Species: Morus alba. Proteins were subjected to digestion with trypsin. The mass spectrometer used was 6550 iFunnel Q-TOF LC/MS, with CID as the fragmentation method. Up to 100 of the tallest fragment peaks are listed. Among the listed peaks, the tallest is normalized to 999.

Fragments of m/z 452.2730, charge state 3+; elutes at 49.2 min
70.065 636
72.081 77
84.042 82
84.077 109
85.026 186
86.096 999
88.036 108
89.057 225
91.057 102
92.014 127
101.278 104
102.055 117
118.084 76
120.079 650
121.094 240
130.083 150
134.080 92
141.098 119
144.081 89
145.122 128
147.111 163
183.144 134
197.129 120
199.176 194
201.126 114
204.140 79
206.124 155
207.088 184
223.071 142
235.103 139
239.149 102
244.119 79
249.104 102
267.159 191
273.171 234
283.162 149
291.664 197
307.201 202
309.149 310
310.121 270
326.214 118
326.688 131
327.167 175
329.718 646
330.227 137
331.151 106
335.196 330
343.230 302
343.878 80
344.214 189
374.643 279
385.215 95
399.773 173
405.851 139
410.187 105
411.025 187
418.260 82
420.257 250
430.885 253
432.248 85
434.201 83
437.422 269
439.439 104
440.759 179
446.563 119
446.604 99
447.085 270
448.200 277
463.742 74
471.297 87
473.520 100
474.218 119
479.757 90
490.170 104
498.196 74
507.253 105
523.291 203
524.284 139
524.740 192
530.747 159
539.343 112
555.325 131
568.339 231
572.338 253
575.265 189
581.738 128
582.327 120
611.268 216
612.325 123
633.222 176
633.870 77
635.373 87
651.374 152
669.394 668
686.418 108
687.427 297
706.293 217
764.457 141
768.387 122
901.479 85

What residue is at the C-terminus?
That is lysine (K).

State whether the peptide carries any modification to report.
Modifications to report: none.

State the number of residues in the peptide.
Length: 12 residues.

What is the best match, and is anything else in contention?
  FSKPLLPTQPVK - 0.98

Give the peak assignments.
147.111: y1
343.230: y3
471.297: y4
572.338: y5
669.394: y6
335.196: y6++
235.103: b2
686.418: b6
555.325: b10++
130.083: y1-NH3
651.374: y6-H2O
326.688: y6-NH3++
764.457: y7-H2O
446.604: precursor-NH3+++
70.065: imm(P)
72.081: imm(V)
84.042: imm(Q-NH3)
86.096: imm(L/I)
120.079: imm(F)

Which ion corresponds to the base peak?
You are looking at imm(L/I) at m/z 86.096, which corresponds to the immonium ion of leucine or isoleucine.

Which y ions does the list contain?
y1, y3, y4, y5 and y6.

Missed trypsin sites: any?
There are none.